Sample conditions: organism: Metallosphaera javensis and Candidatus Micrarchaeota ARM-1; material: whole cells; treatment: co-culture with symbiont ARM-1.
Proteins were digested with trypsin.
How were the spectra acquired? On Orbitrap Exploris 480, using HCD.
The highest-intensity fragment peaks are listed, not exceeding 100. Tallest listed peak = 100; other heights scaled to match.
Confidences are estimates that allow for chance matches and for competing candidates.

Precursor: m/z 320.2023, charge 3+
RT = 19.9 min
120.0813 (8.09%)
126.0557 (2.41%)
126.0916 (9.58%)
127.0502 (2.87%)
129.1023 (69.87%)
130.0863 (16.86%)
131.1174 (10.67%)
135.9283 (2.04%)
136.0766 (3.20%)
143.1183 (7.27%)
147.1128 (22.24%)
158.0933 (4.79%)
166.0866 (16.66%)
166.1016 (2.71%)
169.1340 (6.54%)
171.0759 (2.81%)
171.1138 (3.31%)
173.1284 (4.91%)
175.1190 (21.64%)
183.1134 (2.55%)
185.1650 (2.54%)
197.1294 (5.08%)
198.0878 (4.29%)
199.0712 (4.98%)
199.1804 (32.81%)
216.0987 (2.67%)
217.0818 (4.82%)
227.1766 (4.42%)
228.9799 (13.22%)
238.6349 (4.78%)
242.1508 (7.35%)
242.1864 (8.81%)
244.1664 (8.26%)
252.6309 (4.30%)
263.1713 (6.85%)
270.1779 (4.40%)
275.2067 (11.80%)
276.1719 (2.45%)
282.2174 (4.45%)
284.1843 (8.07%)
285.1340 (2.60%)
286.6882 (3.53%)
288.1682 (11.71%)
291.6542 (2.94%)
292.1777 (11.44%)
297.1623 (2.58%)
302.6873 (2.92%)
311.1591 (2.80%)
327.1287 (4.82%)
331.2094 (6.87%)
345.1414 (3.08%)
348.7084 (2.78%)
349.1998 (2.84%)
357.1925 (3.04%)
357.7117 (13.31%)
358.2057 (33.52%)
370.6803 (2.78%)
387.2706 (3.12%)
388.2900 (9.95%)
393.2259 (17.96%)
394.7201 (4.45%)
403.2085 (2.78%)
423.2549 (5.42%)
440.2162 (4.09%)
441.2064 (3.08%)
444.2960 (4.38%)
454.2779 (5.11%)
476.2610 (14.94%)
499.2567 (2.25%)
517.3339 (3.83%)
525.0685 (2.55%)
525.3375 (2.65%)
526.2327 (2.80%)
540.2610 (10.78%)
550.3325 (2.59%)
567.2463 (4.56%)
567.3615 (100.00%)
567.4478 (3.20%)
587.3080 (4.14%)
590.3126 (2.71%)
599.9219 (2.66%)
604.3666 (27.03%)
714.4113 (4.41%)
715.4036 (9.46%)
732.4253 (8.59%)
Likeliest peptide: LIQSELKK
Conf.: 0.99
Next best: -
Mods: none | Elemental formula: C43H79N11O13 | Calculated mass: 957.5859 Da | Matched intensity: 38% | Bond coverage: 7 of 7 | Observed mass: 957.585 Da
Ion assignments:
147.1128: y1
275.2067: y2
388.2900: y3
517.3339: y4
604.3666: y5
302.6873: y5++
732.4253: y6
423.2549: y7++
227.1766: b2
129.1023: y1-H2O
130.0863: y1-NH3
714.4113: y6-H2O
715.4036: y6-NH3
357.7117: y6-H2O++
358.2057: y6-NH3++
199.1804: a2
327.1287: internal QSE-H2O
345.1414: internal QSE